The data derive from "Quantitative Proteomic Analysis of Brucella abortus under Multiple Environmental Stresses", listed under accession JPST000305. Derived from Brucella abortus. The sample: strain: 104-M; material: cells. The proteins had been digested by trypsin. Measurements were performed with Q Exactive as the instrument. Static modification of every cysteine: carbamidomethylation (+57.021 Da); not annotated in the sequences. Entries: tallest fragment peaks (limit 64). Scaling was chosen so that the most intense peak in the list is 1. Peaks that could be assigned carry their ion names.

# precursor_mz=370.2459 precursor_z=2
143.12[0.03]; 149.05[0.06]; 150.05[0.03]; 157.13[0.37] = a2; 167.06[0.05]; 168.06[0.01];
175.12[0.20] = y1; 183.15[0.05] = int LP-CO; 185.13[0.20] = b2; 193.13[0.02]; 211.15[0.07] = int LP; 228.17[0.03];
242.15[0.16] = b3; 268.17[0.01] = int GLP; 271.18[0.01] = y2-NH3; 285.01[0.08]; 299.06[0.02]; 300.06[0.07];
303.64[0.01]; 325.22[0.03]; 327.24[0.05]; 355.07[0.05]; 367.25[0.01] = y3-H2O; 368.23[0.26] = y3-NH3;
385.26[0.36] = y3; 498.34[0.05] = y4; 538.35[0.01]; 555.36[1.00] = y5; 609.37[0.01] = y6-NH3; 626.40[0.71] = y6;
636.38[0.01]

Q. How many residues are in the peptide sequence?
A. 7 amino acid residues.

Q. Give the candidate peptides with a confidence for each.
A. LAGLPLR - 99%

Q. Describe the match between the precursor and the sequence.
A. Computed m/z 370.2449, giving +2.8 ppm error.

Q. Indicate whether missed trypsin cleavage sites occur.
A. There are none.